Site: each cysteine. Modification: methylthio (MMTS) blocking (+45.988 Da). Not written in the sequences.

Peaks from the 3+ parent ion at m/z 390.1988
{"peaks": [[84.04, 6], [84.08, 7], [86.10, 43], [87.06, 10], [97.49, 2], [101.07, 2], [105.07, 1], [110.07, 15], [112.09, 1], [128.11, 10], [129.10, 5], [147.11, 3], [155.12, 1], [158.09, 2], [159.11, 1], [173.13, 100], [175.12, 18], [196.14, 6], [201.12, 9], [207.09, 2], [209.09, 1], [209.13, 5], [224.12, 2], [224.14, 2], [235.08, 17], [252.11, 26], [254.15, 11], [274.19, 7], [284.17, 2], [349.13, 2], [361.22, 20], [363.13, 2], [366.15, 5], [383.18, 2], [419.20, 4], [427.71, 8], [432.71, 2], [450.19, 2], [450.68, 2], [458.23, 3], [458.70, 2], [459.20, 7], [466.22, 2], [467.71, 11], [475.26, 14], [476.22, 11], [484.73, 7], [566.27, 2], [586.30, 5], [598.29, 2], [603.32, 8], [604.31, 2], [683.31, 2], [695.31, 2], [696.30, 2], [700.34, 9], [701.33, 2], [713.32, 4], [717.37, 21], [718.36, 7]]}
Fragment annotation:
| m/z | ion |
|---|---|
| 175.12 | y1 |
| 274.19 | y2 |
| 361.22 | y3 |
| 475.26 | y4 |
| 603.32 | y5 |
| 717.37 | y6 |
| 427.71 | y7^2 |
| 484.73 | y8^2 |
| 201.12 | b2 |
| 566.27 | b5 |
| 158.09 | y1-17 |
| 458.23 | y4-17 |
| 586.30 | y5-17 |
| 700.34 | y6-17 |
| 419.20 | y7-17^2 |
| 476.22 | y8-17^2 |
| 173.13 | a2 |
| 224.12 | internal NH-28 |
| 252.11 | internal NH |
| 366.15 | internal NHN |
| 84.04 | immonium Q-17 |
| 86.10 | immonium L/I |
| 87.06 | immonium N |
| 101.07 | immonium Q |
| 110.07 | immonium H |
| 112.09 | immonium R-17 |
Peptide: SINHNQNSVR
Confidence: 0.99
Alternative assignments: none
Modifications: none
Calculated mass: 1167.5745 Da
Mass error: +0.1 ppm
Explained intensity: 73%
Bond coverage: 8 of 9
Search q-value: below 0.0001
Protein match: Antiviral helicase SKI2 (SKI2, P35207)
Residues: 140-149
Species: Saccharomyces cerevisiae
Observed mass: 1167.575 Da

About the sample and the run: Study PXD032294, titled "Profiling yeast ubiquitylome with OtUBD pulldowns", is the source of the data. Taxon: Saccharomyces cerevisiae. Yeast grown in YPD to mid-log phase and lysed by cryogrinding with NEM. Lysate was native or urea-denatured, then pulled down with OtUBD or control resin and eluted with glycine pH 2.5. Proteins were MMTS-alkylated, trypsin-digested and analysed by LC-MS/MS on a Q Exactive. Conditions of this sample: material: whole cell lysate, affinity pulldown eluate; medium: YPD; time: mid-exponential phase. The proteins were cleaved with trypsin. Instrument: Q Exactive.